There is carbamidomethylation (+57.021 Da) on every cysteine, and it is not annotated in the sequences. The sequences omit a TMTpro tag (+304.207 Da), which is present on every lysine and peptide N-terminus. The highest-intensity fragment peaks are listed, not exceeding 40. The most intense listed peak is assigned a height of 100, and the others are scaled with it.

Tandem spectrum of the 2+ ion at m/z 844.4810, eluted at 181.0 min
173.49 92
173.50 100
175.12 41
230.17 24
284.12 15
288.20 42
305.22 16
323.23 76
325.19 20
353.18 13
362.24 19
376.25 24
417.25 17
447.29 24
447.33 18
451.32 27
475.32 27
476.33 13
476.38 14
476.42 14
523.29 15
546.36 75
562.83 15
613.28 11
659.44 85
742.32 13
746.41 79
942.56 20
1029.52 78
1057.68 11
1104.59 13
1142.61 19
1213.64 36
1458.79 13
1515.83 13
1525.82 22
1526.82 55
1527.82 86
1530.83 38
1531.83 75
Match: GIALPADTVEELR
Estimated confidence: near certain, 99%
Formula: C68[13C]7H127N17[15N]2O24 | Error: -0.1 ppm | Intensity explained: 43% | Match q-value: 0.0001 | Source protein: Adenosine deaminase (Ada, P03958) | Residues: 35-47 | Precursor neutral mass: 1686.947 Da
Fragment matches: y1+ 175.12; int(PAD) 284.12; y2+ 288.20; cleaved tag 305.22; b1+ 362.24; y3+ 417.25; a2+ 447.33; b2+ 475.32; b3+ 546.36; int(PADTVE) 613.28; b4+ 659.44; y6+ 746.41; b7+ 942.56; y9+ 1029.52; y10+ 1142.61; y11+ 1213.64

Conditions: organism=Mus musculus. The peptides come from proteins digested with trypsin. Setup: Orbitrap Fusion, HCD.